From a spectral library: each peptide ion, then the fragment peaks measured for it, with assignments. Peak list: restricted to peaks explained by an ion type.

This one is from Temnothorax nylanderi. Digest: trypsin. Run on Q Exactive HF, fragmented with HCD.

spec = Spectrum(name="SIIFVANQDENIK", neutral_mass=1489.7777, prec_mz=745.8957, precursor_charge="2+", ions={173.129: (0.93, "a2"), 201.124: (1.00, "b2"), 233.166: (0.25, "internal IF-28"), 260.199: (0.09, "y2"), 261.161: (0.25, "internal IF"), 314.209: (0.61, "b3"), 374.245: (0.11, "y3"), 461.277: (0.23, "b4"), 503.284: (0.24, "y4"), 618.312: (0.17, "y5"), 860.414: (0.31, "y7"), 931.452: (0.77, "y8"), 1030.517: (0.39, "y9"), 1177.590: (0.44, "y10"), 1290.667: (0.10, "y11")})
Estimated probability: 0.99

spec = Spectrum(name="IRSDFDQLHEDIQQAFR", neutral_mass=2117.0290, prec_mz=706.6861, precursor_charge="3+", ions={175.119: (0.72, "y1"), 556.783: (0.46, "b9(2+)"), 572.283: (0.32, "y9(2+)"), 649.351: (0.28, "y5"), 678.813: (0.28, "b11(2+)"), 734.352: (0.86, "b6"), 862.402: (0.75, "b7"), 872.403: (0.29, "y14-18(2+)"), 877.454: (0.61, "y7"), 947.492: (0.56, "a8"), 975.486: (1.00, "b8"), 1006.496: (0.79, "y8"), 1143.534: (0.34, "y9")})
Estimated probability: 0.99

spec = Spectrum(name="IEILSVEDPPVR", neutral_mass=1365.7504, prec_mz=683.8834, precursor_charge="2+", ions={175.120: (0.09, "y1"), 197.128: (0.02, "internal PV"), 199.181: (0.06, "internal IL-28"), 201.123: (0.04, "internal LS"), 215.139: (0.21, "a2"), 227.175: (0.04, "internal IL"), 243.134: (0.62, "b2"), 356.219: (0.17, "b3"), 443.251: (0.03, "internal EILS"), 450.285: (0.02, "y4-18"), 451.265: (0.04, "y4-17"), 468.293: (1.00, "y4"), 712.363: (0.07, "y6"), 811.432: (0.08, "y7"), 898.461: (0.30, "y8"), 1011.549: (0.18, "y9"), 1124.638: (0.07, "y10")})
Estimated probability: 0.99

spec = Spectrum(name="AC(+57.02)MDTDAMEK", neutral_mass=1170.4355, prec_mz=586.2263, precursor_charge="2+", ions={129.102: (0.36, "y1-18"), 133.043: (0.44, "immonium C(cam)"), 204.081: (0.66, "a2"), 232.076: (0.98, "b2"), 407.198: (0.32, "y3"), 478.230: (0.51, "y4"), 694.305: (0.41, "y6"), 809.334: (0.96, "y7"), 940.370: (1.00, "y8")})
Estimated probability: 0.99